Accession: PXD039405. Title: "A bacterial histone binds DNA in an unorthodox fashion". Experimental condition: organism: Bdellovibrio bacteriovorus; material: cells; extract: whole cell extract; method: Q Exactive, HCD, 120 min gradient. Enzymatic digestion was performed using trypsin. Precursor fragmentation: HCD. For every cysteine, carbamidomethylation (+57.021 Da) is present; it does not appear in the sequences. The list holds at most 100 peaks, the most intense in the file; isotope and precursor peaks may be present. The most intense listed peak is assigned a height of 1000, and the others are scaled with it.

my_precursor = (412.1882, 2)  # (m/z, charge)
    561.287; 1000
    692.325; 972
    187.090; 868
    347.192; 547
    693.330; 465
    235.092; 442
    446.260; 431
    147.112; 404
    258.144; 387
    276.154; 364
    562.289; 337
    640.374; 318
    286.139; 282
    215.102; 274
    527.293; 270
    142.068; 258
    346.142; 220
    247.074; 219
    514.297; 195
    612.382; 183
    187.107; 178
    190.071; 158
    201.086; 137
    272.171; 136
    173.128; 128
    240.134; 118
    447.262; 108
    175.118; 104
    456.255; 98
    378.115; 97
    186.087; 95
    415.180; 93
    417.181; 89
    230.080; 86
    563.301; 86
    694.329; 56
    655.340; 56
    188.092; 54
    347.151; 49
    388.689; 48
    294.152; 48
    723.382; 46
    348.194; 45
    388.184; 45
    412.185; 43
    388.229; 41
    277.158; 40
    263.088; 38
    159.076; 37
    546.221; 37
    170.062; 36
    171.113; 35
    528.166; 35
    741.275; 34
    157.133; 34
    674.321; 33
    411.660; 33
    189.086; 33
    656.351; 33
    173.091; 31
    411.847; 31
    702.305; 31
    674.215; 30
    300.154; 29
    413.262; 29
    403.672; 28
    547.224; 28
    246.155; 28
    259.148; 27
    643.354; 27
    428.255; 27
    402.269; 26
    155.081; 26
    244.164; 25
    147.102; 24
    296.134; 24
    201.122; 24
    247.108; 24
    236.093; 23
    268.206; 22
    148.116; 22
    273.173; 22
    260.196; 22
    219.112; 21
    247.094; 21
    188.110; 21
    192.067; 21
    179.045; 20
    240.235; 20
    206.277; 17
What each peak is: 561.287 [y5], 692.325 [y6], 347.192 [y3], 693.330 [y6 iso1], 235.092 [a2], 446.260 [y4], 147.112 [y1], 258.144 [y2-H2O], 276.154 [y2], 562.289 [y5 iso1], 286.139 [internal DVA], 215.102 [internal DV], 346.142 [internal MDV], 247.074 [internal MD], 187.107 [internal DV-CO], 201.086 [internal AE], 447.262 [y4 iso1], 378.115 [b3], 415.180 [internal DVAE], 417.181 [internal MDVA], 694.329 [y6 iso2], 348.194 [y3 iso1], 412.185 [precursor++], 277.158 [y2 iso1], 263.088 [b2], 171.113 [internal VA], 674.321 [y6-H2O], 173.091 [internal AE-CO], 300.154 [internal VAE], 403.672 [precursor-NH3++], 259.148 [y2-H2O iso1], 236.093 [a2 iso1], 148.116 [y1 iso1], 188.110 [internal DV-CO iso1]
Matches:
1. MMDVAEK (confidence 0.99)
Modifications: none
Formula: C33H58N8O12S2
Calculated monoisotopic mass: 822.3616 Da
Source protein: Ribonuclease PH (rph, Q6MJR9)
Species: Bdellovibrio bacteriovorus
Observed mass: 822.362 Da
Residues whose order the peaks leave open: none